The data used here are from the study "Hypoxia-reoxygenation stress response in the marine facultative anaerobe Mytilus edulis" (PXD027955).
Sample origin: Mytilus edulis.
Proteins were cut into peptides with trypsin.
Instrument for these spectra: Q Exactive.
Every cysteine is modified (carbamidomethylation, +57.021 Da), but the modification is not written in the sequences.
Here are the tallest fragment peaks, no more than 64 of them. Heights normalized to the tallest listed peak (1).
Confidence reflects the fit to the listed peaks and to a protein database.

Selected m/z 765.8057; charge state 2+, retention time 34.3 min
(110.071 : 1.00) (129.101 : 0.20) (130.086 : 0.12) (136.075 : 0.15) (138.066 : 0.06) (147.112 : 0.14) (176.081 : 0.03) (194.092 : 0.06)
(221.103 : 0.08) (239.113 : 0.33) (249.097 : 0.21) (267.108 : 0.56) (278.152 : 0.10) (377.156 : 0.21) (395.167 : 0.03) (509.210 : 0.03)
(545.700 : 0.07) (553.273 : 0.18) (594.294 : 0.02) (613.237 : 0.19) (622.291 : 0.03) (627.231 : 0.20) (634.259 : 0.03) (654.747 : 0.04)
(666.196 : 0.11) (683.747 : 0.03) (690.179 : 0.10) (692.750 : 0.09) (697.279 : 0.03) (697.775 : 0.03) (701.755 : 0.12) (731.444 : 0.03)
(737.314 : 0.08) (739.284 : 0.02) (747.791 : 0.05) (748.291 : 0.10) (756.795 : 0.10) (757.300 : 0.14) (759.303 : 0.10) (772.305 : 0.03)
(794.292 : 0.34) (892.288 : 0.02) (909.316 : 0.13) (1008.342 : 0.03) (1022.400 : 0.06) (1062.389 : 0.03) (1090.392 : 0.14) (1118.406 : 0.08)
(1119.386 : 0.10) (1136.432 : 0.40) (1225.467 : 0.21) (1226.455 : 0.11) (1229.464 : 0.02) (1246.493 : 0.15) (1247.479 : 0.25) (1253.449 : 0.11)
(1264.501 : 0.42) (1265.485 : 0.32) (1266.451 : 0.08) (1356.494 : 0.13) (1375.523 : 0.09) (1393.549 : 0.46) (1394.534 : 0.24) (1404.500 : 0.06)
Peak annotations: 147.112 is y(1) | 278.152 is y(2) | 772.305 is y(7) | 909.316 is y(8) | 1022.400 is y(9) | 1136.432 is y(10) | 1264.501 is y(11) | 1393.549 is y(12) | 697.279 is y(12)++ | 267.108 is b(2) | 395.167 is b(3) | 509.210 is b(4) | 622.291 is b(5) | 759.303 is b(6) | 1090.392 is b(10) | 545.700 is b(10)++ | 1253.449 is b(11) | 627.231 is b(11)++ | 692.750 is b(12)++ | 129.101 is y(1)-H2O | 130.086 is y(1)-NH3 | 892.288 is y(8)-NH3 | 1246.493 is y(11)-H2O | 1247.479 is y(11)-NH3 | 1375.523 is y(12)-H2O | 249.097 is b(2)-H2O | 377.156 is b(3)-H2O | 683.747 is b(12)-H2O++ | 239.113 is a(2) | 594.294 is a(5) | 1225.467 is a(11) | 756.795 is precursor-H2O++ | 110.071 is H immonium | 136.075 is Y immonium | 697.775 is y(12)++ M+1 | 757.300 is precursor-H2O++ M+1
Best hit: HEQNIDCGGGYMK, carrying a sodium ion in place of a proton (+21.982 Da) at an undetermined site
Match confidence: 90%
Precursor neutral mass: 1529.597 Da